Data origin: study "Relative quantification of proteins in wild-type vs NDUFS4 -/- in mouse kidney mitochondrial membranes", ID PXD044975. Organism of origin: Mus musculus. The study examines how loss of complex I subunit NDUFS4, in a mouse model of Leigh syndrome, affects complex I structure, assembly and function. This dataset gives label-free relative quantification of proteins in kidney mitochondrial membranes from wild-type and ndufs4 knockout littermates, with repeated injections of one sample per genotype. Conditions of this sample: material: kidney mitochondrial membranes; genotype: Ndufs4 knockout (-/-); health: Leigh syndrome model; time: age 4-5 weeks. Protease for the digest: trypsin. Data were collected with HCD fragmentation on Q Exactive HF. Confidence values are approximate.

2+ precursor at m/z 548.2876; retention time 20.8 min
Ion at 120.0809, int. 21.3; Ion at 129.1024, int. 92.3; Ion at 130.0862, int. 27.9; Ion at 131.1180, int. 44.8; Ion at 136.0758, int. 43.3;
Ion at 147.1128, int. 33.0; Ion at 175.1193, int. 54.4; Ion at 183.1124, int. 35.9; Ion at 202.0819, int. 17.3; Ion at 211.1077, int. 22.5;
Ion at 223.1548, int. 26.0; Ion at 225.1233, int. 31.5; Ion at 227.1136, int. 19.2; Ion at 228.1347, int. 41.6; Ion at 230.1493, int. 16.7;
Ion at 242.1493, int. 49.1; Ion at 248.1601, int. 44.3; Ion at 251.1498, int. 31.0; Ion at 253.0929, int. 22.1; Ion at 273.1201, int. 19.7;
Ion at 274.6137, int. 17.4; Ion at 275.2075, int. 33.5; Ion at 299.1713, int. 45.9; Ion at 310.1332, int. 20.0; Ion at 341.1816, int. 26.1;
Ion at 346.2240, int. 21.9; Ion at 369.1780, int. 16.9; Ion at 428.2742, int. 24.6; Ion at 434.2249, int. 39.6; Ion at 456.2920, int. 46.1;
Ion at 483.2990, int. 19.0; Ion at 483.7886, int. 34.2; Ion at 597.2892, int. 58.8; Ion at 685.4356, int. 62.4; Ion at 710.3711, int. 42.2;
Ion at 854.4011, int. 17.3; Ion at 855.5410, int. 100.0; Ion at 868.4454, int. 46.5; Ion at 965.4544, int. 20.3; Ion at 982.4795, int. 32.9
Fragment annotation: 129.1024 (y1-H2O); 597.2892 (y5); 868.4454 (y8); 248.1601 (y2); 136.0758 (Imm-Y); 710.3711 (y6); 228.1347 (b2); 434.2249 (y4); 147.1128 (y1); 982.4795 (y9); 130.0862 (y1-NH3); 211.1077 (b2-NH3); 965.4544 (y9-NH3); 273.1201 (internal NSA); 369.1780 (b4-NH3); 230.1493 (y2-H2O)
Suggested sequence: INSAIYGETK [99%]
Modifications: none
Chemical formula: C48H78N12O17
Monoisotopic mass: 1094.5608 Da
Bonds covered: 7 of 9
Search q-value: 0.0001
Termini: one end was not made by the enzyme
Order taken from the database: S3-A4, G7-E8